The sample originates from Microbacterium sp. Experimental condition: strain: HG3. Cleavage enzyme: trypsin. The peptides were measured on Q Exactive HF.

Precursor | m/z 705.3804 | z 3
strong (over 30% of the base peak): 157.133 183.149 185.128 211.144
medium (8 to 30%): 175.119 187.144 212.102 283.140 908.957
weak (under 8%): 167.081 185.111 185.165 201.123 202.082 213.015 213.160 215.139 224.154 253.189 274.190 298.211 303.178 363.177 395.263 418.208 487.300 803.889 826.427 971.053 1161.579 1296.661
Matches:
1. AILPLPNAYSELSEEGRVR (probable)
Modified residues: none
Chemical formula: C93H152N26O30
Precursor error: +1.2 ppm
Bond coverage: 8 of 18
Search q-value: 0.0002
Measured neutral mass: 2113.119 Da
Peak assignments: y1 (175.119), y2 (274.190), y4 (487.300), y10 (1161.579), y14++ (803.889), y16++ (908.957), b2 (185.128), b3 (298.211), b4 (395.263), a2 (157.133), internal LP-CO (183.149), internal LS (201.123), internal LP (211.144), internal PN (212.102), internal PNA (283.140)